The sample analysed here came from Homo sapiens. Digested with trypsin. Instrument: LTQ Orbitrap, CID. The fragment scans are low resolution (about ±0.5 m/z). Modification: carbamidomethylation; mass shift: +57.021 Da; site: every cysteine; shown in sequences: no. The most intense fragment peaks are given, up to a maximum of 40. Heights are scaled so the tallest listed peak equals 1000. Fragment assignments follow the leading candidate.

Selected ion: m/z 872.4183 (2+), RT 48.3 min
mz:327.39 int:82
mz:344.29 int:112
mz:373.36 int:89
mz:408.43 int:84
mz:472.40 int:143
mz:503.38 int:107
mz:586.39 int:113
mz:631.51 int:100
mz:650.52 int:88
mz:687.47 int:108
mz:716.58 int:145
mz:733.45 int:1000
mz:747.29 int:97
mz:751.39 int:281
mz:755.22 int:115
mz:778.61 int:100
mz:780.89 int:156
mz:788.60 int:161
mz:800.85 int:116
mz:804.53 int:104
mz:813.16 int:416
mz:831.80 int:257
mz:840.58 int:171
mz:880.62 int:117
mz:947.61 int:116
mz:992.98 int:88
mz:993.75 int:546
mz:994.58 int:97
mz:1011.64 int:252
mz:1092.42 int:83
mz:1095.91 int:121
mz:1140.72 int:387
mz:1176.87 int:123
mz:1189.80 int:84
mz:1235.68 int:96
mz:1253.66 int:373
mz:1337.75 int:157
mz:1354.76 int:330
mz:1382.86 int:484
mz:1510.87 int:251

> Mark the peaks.
y(6) (751.39) | y(8) (1011.64) | y(11) (1354.76) | b(6) (733.45) | b(7) (880.62) | b(8) (993.75) | b(9) (1140.72) | b(10) (1253.66) | b(11) (1382.86) | b(12) (1510.87) | b(13)^2+ (813.16) | y(3)-H2O (344.29) | y(5)-H2O (586.39) | y(11)-NH3 (1337.75) | b(3)-NH3 (373.36) | b(6)-NH3 (716.58) | b(10)-H2O (1235.68)

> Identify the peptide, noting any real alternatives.
FNKPFVFLM(ox)IEQNT (near certain)

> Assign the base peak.
m/z 733.45 is assigned as b(6), that is, the first 6 residues (FNKPFV), charge 1+.

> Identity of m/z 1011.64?
m/z 1011.64 is y(8): the last 8 residues (FLMIEQNT), charge 1+.

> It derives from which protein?
Alpha-1-antitrypsin (SERPINA1, P01009), residues 390 to 403.

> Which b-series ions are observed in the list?
b6, b7, b8, b9, b10, b11, b12 and b13.